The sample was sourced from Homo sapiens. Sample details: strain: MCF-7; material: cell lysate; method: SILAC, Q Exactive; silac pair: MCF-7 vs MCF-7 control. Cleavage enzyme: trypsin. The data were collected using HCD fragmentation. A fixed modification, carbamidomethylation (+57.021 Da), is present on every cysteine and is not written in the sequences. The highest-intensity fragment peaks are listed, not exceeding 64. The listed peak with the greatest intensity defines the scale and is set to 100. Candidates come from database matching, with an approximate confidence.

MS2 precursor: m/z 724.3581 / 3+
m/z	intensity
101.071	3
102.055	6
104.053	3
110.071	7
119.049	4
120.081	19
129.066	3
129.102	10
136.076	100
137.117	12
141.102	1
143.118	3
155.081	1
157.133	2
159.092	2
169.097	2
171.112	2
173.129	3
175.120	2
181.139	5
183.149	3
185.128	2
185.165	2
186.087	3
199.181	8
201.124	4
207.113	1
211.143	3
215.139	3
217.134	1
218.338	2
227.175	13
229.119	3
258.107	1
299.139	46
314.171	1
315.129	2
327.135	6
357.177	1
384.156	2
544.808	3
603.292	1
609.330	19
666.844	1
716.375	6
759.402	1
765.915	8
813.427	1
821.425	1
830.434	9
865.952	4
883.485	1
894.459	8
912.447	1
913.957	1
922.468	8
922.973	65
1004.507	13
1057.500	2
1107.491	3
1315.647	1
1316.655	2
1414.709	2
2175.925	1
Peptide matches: {"YYGGAEVVDEIELLCQ(+0.98)RR": "good, 90%"}
PTMs: deamidation on Q16 | Molecular formula: C94H147N25O32S | Error: +7.4 ppm | Matched intensity: 67% | Bond coverage: 11 of 17 | Protein: Serine hydroxymethyltransferase, mitochondrial (SHMT2, P34897) | Residues: 105-122 | Species: Homo sapiens | Neutral mass: 2170.052 Da | Stretches of unproven order: I11-R17
Peak labels:
ion	m/z
immonium E	102.06
immonium Y	136.08
y1	175.12
a2	299.14
b2	327.14
b3	384.16
y8++	544.81
y9++	609.33
y10++	666.84
y11++	716.38
y12++	765.92
y13-H2O++	821.43
y13++	830.43
y14++	865.95
y15++	894.46
y16-H2O++	913.96
y16++	922.97
y17++	1004.51
y10-NH3	1315.65
y10-NH3 13C	1316.66
y11-NH3	1414.71